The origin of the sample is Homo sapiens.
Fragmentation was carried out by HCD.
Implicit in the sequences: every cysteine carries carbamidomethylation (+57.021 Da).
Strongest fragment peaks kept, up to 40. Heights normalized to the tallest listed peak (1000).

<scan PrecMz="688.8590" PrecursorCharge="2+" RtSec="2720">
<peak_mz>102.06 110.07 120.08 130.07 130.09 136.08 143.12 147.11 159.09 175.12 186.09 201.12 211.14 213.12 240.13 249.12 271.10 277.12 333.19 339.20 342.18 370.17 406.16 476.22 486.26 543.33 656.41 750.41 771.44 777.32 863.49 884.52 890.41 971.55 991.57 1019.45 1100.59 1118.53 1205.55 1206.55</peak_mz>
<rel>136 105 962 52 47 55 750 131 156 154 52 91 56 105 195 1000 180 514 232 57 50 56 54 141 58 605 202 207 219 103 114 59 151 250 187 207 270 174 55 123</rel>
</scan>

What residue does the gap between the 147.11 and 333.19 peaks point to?
The distance between the peaks is 186.08, which fits the residue mass of tryptophan (W), 186.08.

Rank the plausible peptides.
FEESLDLPLWK
Probability correct: 0.99

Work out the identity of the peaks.
  249.12 a_2
  120.08 immonium F
  543.33 y_4
  277.12 b_2
  1100.59 y_9
  971.55 y_8
  333.19 y_2
  771.44 y_6
  656.41 y_5
  159.09 immonium W
  102.06 immonium E
  147.11 y_1
  201.12 SL internal
  884.52 y_7
  211.14 LP internal
  406.16 b_3
  130.09 y_1-NH3

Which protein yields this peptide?
Protein mono-ADP-ribosyltransferase PARP14 (PARP14, Q460N5), residues 322 to 332.

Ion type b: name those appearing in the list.
b2 and b3.